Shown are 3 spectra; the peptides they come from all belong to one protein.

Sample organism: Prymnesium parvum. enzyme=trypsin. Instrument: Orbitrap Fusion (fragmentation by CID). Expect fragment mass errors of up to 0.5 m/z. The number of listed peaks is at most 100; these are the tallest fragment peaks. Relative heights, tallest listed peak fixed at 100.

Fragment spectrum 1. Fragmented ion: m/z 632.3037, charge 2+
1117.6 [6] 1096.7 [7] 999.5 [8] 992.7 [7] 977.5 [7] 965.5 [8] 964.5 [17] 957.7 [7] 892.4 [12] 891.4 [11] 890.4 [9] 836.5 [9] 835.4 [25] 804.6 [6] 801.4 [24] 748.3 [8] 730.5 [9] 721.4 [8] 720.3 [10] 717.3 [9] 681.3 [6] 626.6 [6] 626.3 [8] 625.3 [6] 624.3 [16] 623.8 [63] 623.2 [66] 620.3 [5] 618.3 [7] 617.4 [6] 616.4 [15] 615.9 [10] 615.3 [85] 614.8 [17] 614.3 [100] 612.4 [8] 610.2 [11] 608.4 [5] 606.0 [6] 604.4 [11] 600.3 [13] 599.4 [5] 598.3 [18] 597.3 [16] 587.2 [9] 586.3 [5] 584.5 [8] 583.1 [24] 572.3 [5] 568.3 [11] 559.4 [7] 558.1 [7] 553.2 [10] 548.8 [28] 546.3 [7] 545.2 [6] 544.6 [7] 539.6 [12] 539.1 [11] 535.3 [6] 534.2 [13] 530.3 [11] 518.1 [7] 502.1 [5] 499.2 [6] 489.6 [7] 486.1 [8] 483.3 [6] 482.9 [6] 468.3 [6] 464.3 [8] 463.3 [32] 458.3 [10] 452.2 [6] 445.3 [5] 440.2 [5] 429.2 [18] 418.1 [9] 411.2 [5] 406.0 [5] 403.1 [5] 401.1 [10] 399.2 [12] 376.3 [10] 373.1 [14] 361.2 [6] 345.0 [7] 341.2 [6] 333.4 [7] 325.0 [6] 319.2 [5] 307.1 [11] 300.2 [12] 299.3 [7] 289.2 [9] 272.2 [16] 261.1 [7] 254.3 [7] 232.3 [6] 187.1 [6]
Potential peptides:
1. GELESDVASTQK (confidence 0.98)
Peak annotations:
187.1: b2
272.2: a3
300.2: b3
376.3: y3
401.1: a4
411.2: b4-H2O
429.2: b4
445.3: y4-H2O
463.3: y4
464.3: y4 M+1
534.2: y5
535.3: y5 M+1
539.6: y10 2+
623.2: precursor-H2O 2+
730.5: b7 or y7-H2O
801.4: b8
835.4: y8
836.5: y8 M+1
964.5: y9
965.5: y9 M+1
1117.6: b11

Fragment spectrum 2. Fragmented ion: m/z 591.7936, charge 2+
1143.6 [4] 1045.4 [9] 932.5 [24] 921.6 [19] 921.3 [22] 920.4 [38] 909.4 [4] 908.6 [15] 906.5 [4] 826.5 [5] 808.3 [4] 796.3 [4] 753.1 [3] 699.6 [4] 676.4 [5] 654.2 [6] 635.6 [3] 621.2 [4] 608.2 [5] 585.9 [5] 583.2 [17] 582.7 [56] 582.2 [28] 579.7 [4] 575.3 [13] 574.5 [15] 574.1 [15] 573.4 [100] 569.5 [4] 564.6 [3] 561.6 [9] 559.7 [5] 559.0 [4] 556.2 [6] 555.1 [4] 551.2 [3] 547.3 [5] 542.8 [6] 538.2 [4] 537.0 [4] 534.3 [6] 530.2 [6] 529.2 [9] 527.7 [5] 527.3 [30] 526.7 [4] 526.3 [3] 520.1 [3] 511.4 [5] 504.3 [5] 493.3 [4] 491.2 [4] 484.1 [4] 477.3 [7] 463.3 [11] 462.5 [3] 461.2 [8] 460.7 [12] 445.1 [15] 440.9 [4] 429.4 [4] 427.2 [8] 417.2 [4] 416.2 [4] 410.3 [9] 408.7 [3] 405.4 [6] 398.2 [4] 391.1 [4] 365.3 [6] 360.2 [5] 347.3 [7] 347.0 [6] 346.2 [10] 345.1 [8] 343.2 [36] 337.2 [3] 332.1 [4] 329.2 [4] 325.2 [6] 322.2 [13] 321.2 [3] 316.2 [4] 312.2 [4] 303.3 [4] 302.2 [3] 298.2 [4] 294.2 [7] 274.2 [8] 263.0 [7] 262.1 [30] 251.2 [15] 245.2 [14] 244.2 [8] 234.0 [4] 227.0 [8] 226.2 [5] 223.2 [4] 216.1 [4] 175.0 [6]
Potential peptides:
1. HLNQDLSAER (confidence 0.99)
Peak annotations:
175.0: y1
223.2: a2
251.2: b2
337.2: a3
346.2: y6 2+
365.3: b3
445.1: y4-NH3
493.3: b4
582.7: precursor-H2O 2+
608.2: b5
808.3: b7
932.5: y8
1045.4: y9

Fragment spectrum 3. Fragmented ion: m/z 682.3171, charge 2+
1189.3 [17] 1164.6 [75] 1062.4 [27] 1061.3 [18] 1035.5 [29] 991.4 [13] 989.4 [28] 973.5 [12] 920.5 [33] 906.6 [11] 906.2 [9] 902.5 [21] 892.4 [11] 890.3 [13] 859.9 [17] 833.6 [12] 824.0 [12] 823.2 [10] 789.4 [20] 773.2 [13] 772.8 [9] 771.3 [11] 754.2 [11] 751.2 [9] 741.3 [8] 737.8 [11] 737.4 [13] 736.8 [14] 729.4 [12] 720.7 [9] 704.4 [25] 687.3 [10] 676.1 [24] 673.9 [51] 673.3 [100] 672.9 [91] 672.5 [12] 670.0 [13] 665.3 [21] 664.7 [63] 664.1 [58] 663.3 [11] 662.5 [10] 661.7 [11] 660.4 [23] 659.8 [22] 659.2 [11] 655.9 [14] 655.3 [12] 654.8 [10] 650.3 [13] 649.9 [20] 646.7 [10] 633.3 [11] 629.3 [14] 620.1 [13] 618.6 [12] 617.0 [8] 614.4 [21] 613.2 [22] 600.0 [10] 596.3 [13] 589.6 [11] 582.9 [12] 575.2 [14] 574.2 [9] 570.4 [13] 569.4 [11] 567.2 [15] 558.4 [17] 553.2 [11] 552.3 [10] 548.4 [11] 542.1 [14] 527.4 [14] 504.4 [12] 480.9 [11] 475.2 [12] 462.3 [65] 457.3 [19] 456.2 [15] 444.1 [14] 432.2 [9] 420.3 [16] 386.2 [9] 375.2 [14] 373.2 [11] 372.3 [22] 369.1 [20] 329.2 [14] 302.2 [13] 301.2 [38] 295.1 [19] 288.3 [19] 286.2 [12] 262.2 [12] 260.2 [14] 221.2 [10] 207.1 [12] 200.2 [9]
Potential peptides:
1. AQEDSEEISSLR (confidence 0.99)
Peak annotations:
200.2: b2
288.3: y2
301.2: a3
329.2: b3
375.2: y3
444.1: b4
462.3: y4
558.4: y5-NH3
575.2: y5
582.9: y10 2+
673.3: precursor-H2O 2+
704.4: y6
771.3: b7-H2O
789.4: b7
833.6: y7
902.5: y8-H2O or b8
920.5: y8
989.4: b9
1035.5: y9
1164.6: y10

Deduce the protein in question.
Cilia- and flagella-associated protein 58 central coiled coil domain-containing protein (AB1Y20_019244, A0AB34JQT7).

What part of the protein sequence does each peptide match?
HLNQDLSAER (62-71), AQEDSEEISSLR (81-92), GELESDVASTQK (124-135).

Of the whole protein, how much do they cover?
The peptides cover 34 of the 918 residues, i.e. 4%.